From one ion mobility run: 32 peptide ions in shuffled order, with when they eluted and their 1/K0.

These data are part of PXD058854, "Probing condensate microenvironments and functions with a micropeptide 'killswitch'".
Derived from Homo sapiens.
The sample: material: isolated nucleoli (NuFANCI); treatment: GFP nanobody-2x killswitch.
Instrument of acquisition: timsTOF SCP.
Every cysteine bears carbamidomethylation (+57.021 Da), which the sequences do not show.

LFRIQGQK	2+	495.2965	19.4	0.861
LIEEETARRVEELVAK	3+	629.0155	38.1	0.880
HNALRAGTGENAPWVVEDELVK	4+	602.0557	38.4	0.907
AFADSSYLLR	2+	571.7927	36.0	0.909
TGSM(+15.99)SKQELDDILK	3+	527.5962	29.0	0.796
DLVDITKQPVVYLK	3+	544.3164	43.6	0.805
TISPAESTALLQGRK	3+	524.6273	29.4	0.850
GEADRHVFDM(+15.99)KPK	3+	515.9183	12.7	0.773
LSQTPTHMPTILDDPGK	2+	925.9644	33.7	1.127
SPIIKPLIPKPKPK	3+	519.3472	24.3	0.925
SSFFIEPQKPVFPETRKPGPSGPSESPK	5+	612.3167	35.2	0.941
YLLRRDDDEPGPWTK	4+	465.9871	27.2	0.785
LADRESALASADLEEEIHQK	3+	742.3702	32.0	1.026
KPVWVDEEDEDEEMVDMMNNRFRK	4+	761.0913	41.5	0.926
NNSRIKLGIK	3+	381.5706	18.0	0.684
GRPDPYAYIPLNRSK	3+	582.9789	31.3	0.891
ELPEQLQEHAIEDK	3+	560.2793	27.4	0.840
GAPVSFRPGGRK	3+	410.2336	15.1	0.700
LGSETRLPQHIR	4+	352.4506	18.0	0.687
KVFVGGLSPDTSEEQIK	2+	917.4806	30.7	1.119
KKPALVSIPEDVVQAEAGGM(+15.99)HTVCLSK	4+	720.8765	39.2	0.984
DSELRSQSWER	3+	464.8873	18.8	0.734
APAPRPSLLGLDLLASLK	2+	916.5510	58.3	1.191
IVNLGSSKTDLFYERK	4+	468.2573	31.2	0.799
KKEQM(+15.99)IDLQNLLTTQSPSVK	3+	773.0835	38.9	0.964
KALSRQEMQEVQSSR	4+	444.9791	14.2	0.735
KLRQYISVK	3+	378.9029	16.9	0.705
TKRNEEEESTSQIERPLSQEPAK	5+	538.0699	18.9	0.877
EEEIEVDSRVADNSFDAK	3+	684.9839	29.5	0.915
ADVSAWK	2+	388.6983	18.1	0.696
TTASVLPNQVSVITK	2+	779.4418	37.0	1.041
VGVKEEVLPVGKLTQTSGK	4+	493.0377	30.9	0.836